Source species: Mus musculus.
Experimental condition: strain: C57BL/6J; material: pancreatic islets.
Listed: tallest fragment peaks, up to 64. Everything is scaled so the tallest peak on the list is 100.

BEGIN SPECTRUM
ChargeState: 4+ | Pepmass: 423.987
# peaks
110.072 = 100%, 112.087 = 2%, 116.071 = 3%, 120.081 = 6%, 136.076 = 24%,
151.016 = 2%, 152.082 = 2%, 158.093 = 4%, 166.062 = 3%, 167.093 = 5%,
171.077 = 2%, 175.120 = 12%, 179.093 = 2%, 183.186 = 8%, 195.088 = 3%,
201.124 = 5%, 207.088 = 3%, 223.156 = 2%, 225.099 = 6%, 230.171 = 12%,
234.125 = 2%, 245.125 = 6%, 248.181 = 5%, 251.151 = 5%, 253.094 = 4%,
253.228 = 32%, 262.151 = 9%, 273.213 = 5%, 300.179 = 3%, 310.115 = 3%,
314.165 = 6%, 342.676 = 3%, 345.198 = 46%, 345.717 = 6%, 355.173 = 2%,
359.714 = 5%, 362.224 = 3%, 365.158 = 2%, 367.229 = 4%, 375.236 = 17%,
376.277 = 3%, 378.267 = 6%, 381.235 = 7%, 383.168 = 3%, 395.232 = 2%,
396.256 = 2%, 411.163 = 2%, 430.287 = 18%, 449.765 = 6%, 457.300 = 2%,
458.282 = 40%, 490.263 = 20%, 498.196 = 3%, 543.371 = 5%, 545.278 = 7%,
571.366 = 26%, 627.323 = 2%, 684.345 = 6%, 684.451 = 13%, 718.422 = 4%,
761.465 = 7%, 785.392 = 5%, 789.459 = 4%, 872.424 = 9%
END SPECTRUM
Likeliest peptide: (+229.16)-DIILHSTGHN(+0.98)ISR
Certainty: firm, 99%
Not ruled out: none found
Modified residues: a TMT 6/10/11-plex tag on the N-terminus and deamidation on N10; Molecular formula: C70[13C]4H122N21[15N]O23; Calculated monoisotopic mass: 1691.9158 Da; From protein: Leucyl-cystinyl aminopeptidase (Lnpep, Q8C129); Organism: Mus musculus; Precursor neutral mass: 1691.919 Da; Residues whose order the peaks leave open: none
Labelled peaks: {"110.07": "immonium H", "112.09": "immonium R-NH3", "158.09": "y1-NH3", "167.09": "internal GH-CO", "175.12": "y1", "195.09": "internal GH", "201.12": "internal IS", "207.09": "internal HS-H2O", "223.16": "internal LH-CO", "225.10": "internal HS", "230.17": "tag ion", "245.13": "y2-NH3", "251.15": "internal LH", "253.09": "internal HN(+0.98)", "262.15": "y2", "310.12": "internal GHN(+0.98)", "314.17": "y5++", "342.68": "y6++", "345.20": "b1", "375.24": "y3", "383.17": "internal HSTG", "411.16": "internal TGHN(+0.98)", "430.29": "a2", "458.28": "b2", "490.26": "y4", "543.37": "a3", "571.37": "b3", "627.32": "y5", "684.35": "y6", "684.45": "b4", "785.39": "y7", "872.42": "y8"}